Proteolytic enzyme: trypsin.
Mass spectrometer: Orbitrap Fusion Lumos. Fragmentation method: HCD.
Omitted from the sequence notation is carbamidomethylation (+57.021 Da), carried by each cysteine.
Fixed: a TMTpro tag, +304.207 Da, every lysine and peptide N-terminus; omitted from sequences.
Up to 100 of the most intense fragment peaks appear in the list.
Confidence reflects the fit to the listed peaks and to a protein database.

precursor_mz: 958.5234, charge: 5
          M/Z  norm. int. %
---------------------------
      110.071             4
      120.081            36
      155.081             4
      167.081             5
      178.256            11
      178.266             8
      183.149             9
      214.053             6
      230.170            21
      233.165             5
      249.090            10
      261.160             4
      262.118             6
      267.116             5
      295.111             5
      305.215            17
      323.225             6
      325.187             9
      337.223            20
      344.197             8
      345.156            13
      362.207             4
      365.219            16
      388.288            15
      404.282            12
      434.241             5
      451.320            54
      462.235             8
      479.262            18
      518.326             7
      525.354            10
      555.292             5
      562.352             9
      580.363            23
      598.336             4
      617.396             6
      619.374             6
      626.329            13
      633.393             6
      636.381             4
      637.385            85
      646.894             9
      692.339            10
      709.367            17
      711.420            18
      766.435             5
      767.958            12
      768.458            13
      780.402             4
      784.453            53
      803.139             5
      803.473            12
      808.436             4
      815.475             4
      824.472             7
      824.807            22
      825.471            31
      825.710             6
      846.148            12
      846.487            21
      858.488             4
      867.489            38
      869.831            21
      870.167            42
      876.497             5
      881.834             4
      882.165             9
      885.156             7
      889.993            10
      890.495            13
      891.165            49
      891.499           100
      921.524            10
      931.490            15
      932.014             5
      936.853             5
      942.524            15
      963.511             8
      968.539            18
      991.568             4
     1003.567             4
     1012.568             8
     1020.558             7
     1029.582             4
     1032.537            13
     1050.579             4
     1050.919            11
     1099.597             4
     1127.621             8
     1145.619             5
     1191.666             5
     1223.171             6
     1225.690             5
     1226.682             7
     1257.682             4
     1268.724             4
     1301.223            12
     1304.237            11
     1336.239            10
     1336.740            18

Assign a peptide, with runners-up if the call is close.
#1 VNVKNEEIDEM(+15.99)IKEAPGPINFTVFLTM(+15.99)FGEK	0.99

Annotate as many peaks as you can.
- immonium F, 120.081
- internal-PG, 155.081
- internal-FL-CO, 233.165
- internal-TM(+15.99), 249.090
- internal-FL, 261.160
- internal-NF, 262.118
- internal-M(+15.99)F-CO, 267.116
- internal-M(+15.99)F, 295.111
- cleaved tag, 305.215
- internal-PIN, 325.187
- internal-FLT-H2O, 344.197
- internal-FLT, 362.207
- internal-PGPI, 365.219
- b1, 404.282
- y1, 451.320
- internal-NFTV, 462.235
- internal-PGPIN, 479.262
- b2, 518.326
- b4(2+), 525.354
- y2-H2O, 562.352
- y2, 580.363
- b3, 617.396
- y3-H2O, 619.374
- internal-PGPINF, 626.329
- internal-KEA, 633.393
- y3, 637.385
- b6(2+), 646.894
- b7(2+), 711.420
- y4-H2O, 766.435
- b8(2+), 767.958
- b8(2+)+i, 768.458
- y4, 784.453
- b13(3+), 824.472
- b9(2+), 825.471
- b14(3+), 867.489
- b10(2+), 889.993
- b10(2+)+i, 890.495
- b15(3+), 891.165
- b15(3+)+i, 891.499
- y5, 931.490
- b17(3+), 942.524
- b11(2+), 963.511
- y6-CH4SO, 968.539
- b19(3+), 1012.568
- y6, 1032.537
- b20(3+), 1050.579
- b20(3+)+i, 1050.919
- b21(3+), 1099.597
- y7, 1145.619
- b15(2+), 1336.239
- b15(2+)+i, 1336.740